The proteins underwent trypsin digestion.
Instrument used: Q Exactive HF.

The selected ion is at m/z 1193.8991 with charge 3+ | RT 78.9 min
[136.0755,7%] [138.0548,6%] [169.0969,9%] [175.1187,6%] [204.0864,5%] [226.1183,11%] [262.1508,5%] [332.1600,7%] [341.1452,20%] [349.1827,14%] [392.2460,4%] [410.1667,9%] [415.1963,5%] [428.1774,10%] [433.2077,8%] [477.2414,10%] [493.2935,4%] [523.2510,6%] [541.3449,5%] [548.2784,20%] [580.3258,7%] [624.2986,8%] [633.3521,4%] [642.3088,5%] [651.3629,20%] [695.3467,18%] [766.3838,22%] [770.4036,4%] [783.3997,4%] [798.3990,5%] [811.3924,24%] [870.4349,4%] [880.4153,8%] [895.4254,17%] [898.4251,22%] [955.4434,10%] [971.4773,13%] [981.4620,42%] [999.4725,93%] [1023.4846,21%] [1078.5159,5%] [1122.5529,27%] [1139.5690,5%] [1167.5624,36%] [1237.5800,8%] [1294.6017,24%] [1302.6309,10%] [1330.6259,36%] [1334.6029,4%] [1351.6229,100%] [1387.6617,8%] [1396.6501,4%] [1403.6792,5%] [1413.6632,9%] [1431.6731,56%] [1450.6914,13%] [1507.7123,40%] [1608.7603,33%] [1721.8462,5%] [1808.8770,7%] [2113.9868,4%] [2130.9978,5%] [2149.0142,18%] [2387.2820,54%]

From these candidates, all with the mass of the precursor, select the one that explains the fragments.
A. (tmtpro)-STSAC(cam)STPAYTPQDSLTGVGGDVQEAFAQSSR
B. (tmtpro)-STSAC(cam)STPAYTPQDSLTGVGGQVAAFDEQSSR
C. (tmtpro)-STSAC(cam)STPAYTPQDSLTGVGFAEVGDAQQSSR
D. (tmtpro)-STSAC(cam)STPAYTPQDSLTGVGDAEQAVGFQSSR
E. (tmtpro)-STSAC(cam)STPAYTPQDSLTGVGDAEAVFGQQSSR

A, that is, (tmtpro)-STSAC(cam)STPAYTPQDSLTGVGGDVQEAFAQSSR. Matched b and y fragment ions: 29 for A, 23 for B, 22 for C, 23 for D and 22 for E.

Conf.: 99%
Peaks accounted for:
y1 +R: 175.12
y2 +S: 262.15
y3 +S: 349.18
y4 +Q: 477.24
y5 +A: 548.28
y6 +F: 695.35
y7 +A: 766.38
y8 +E: 895.43
y9 +Q: 1023.48
y10 +V: 1122.55
y11 +D: 1237.58
y12 +G: 1294.60
y13 +G: 1351.62
y14 +V: 1450.69
y15 +G: 1507.71
y16 +T: 1608.76
y17 +L: 1721.85
y18 +S: 1808.88
y21 +PQD: 2149.01
b1 +(tmtpro)-S: 392.25
b2 +T: 493.29
b3 +S: 580.33
b4 +A: 651.36
b5 +C(cam): 811.39
b6 +S: 898.43
b7 +T: 999.47
b9 +PA: 1167.56
b10 +Y: 1330.63
b11 +T: 1431.67
y3-NH3: 332.16
y13-NH3: 1334.60
y21-H2O: 2131.00
b4-H2O: 633.35
b6-H2O: 880.42
b7-H2O: 981.46
b8-H2O: 1078.52
b11-H2O: 1413.66
a5: 783.40
a6: 870.43
a7: 971.48
a9: 1139.57
a10: 1302.63
a11: 1403.68
PA internal: 169.10
PQ internal: 226.12
PQD internal: 341.15
PQDS internal: 428.18
TPAY internal: 433.21
PQDSLT internal: 642.31
imm. Y: 136.08